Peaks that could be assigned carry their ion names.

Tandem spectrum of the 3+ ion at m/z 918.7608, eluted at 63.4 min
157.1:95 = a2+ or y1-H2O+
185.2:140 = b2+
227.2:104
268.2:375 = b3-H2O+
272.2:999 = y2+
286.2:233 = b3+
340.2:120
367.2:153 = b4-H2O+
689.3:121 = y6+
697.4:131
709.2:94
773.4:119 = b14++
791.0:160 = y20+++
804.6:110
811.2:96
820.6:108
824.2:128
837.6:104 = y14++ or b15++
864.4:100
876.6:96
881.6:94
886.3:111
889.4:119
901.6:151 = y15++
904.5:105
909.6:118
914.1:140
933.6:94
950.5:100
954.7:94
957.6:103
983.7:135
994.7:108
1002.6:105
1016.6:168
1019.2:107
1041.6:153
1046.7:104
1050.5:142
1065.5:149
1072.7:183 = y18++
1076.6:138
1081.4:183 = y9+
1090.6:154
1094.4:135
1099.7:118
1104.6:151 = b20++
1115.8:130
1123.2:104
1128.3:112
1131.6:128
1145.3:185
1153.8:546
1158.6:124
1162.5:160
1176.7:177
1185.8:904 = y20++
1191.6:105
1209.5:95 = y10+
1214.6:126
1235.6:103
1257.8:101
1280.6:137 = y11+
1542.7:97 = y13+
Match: ALTVPELTQQMFDAKNM[Oxidation]MAAC[Carbamidomethyl]DPR
Posterior probability: 60%
Not ruled out: ALTVPELTQQMFDSKNMMAAC[Carbamidomethyl]DPR, 20%; ALTVPELTQQMFDAKNMM[Oxidation]AAC[Carbamidomethyl]DPR, 20%

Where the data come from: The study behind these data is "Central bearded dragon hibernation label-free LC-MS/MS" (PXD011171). Taxon: Pogona vitticeps. enzyme=trypsin. Mass spectrometer: Orbitrap Fusion Lumos. Expect fragment mass errors of up to 0.5 m/z.